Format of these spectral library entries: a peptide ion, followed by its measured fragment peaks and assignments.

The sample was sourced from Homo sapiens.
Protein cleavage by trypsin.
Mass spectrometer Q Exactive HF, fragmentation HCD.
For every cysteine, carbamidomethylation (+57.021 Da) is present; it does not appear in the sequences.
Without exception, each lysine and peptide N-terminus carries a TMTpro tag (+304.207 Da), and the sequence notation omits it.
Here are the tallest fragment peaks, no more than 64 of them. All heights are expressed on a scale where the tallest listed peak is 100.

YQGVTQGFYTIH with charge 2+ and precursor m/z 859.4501
> Mz: 101.07, y: 3, ann: imm. Q
> Mz: 110.07, y: 39, ann: imm. H
> Mz: 120.08, y: 18, ann: imm. F
> Mz: 136.08, y: 19, ann: imm. Y
> Mz: 156.08, y: 100, ann: y1
> Mz: 175.12, y: 2
> Mz: 177.10, y: 2, ann: internal GF-CO
> Mz: 186.09, y: 3, ann: internal QG
> Mz: 187.14, y: 2
> Mz: 205.10, y: 1, ann: internal GF
> Mz: 230.08, y: 2
> Mz: 230.11, y: 6, ann: internal TQ
> Mz: 230.17, y: 3
> Mz: 233.18, y: 4
> Mz: 237.12, y: 1, ann: internal YT-CO
> Mz: 240.13, y: 1
> Mz: 247.11, y: 4, ann: internal YT-H2O
> Mz: 251.15, y: 4, ann: y2-H2O
> Mz: 265.12, y: 3, ann: internal YT
> Mz: 269.16, y: 14, ann: y2
> Mz: 287.14, y: 5, ann: internal TQG
> Mz: 305.21, y: 5, ann: whole tag
> Mz: 327.18, y: 2
> Mz: 333.16, y: 2, ann: internal QGF
> Mz: 370.21, y: 6, ann: y3
> Mz: 376.72, y: 4
> Mz: 389.18, y: 1
> Mz: 394.18, y: 2
> Mz: 406.21, y: 2
> Mz: 418.24, y: 4
> Mz: 427.24, y: 5
> Mz: 440.28, y: 5, ann: a1
> Mz: 451.20, y: 4
> Mz: 468.28, y: 14, ann: b1
> Mz: 469.21, y: 2, ann: internal GFYT
> Mz: 482.27, y: 2
> Mz: 510.78, y: 3
> Mz: 511.27, y: 2
> Mz: 519.78, y: 22
> Mz: 533.27, y: 3, ann: y4
> Mz: 554.26, y: 2
> Mz: 596.34, y: 12, ann: b2
> Mz: 653.36, y: 18, ann: b3
> Mz: 724.43, y: 9, ann: a4
> Mz: 737.36, y: 2, ann: y6
> Mz: 752.43, y: 33, ann: b4
> Mz: 835.47, y: 3, ann: b5-H2O
> Mz: 848.48, y: 2
> Mz: 853.48, y: 14, ann: b5
> Mz: 870.50, y: 2
> Mz: 953.54, y: 2, ann: a6
> Mz: 963.52, y: 3, ann: b6-H2O
> Mz: 966.47, y: 1, ann: y8
> Mz: 981.54, y: 10, ann: b6
> Mz: 995.55, y: 3
> Mz: 1038.56, y: 19, ann: b7
> Mz: 1157.63, y: 6, ann: a8
> Mz: 1168.60, y: 1, ann: b8-NH3
> Mz: 1185.63, y: 11, ann: b8
> Mz: 1320.69, y: 2, ann: a9
> Mz: 1348.69, y: 4, ann: b9
> Mz: 1431.73, y: 3, ann: b10-H2O
> Mz: 1449.74, y: 2, ann: b10
> Mz: 1557.73, y: 2
Posterior probability: 99%

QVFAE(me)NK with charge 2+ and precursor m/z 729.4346
> Mz: 110.07, y: 4
> Mz: 173.15, y: 3
> Mz: 179.17, y: 8
> Mz: 230.17, y: 18
> Mz: 232.18, y: 5
> Mz: 233.18, y: 33
> Mz: 305.21, y: 27, ann: whole tag
> Mz: 388.29, y: 10
> Mz: 405.28, y: 3, ann: a1
> Mz: 406.26, y: 4
> Mz: 414.28, y: 5
> Mz: 418.30, y: 6
> Mz: 433.27, y: 19, ann: b1
> Mz: 437.25, y: 7
> Mz: 442.27, y: 14
> Mz: 451.32, y: 42, ann: y1
> Mz: 465.25, y: 25
> Mz: 508.34, y: 3
> Mz: 513.31, y: 13
> Mz: 532.34, y: 10, ann: b2
> Mz: 538.35, y: 26
> Mz: 550.34, y: 4
> Mz: 564.40, y: 8
> Mz: 565.36, y: 8, ann: y2
> Mz: 578.33, y: 15
> Mz: 612.38, y: 14
> Mz: 635.44, y: 12
> Mz: 651.44, y: 15
> Mz: 679.37, y: 13
> Mz: 708.42, y: 5, ann: y3
> Mz: 720.92, y: 6, ann: precursor-NH3²⁺
> Mz: 724.43, y: 3
> Mz: 725.46, y: 10
> Mz: 734.51, y: 7
> Mz: 750.45, y: 7, ann: b4
> Mz: 762.47, y: 3
> Mz: 779.44, y: 5
> Mz: 779.50, y: 5
> Mz: 789.42, y: 5
> Mz: 807.44, y: 23
> Mz: 824.53, y: 12
> Mz: 847.59, y: 8
> Mz: 880.55, y: 12
> Mz: 893.51, y: 6, ann: b5
> Mz: 895.57, y: 8
> Mz: 920.52, y: 19
> Mz: 926.53, y: 6, ann: y5
> Mz: 946.67, y: 4
> Mz: 993.63, y: 8
> Mz: 1007.55, y: 10, ann: b6
> Mz: 1008.66, y: 4
> Mz: 1017.70, y: 4
> Mz: 1025.58, y: 7
> Mz: 1153.66, y: 8
> Mz: 1225.69, y: 10
> Mz: 1278.73, y: 5
> Mz: 1279.71, y: 10
> Mz: 1296.73, y: 86
> Mz: 1297.73, y: 100
> Mz: 1299.75, y: 7
> Mz: 1301.78, y: 7
> Mz: 1302.75, y: 19
> Mz: 1303.73, y: 15
> Mz: 1304.85, y: 4
Posterior probability: 90%